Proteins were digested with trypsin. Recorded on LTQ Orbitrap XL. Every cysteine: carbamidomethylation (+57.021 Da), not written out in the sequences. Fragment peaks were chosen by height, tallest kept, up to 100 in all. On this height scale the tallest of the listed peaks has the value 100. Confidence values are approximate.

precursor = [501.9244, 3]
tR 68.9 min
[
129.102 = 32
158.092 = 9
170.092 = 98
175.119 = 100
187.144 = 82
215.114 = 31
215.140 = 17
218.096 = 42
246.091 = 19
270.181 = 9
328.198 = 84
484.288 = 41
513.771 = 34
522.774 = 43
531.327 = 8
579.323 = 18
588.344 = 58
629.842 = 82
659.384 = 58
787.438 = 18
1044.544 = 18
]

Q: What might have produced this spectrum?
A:
1. NMTIEQQAGEVRK, probability 99%

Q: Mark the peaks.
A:
* 531.327 = y4
* 588.344 = y5 +G
* 659.384 = y6 +A
* 787.438 = y7 +Q
* 1044.544 = y9 +EQ
* 522.774 = y9(2+)
* 579.323 = y10(2+) +I
* 629.842 = y11(2+) +T
* 246.091 = b2 +NM
* 129.102 = y1-H2O
* 513.771 = y9-H2O(2+)
* 218.096 = a2
* 187.144 = internal-TI-CO
* 215.140 = internal-TI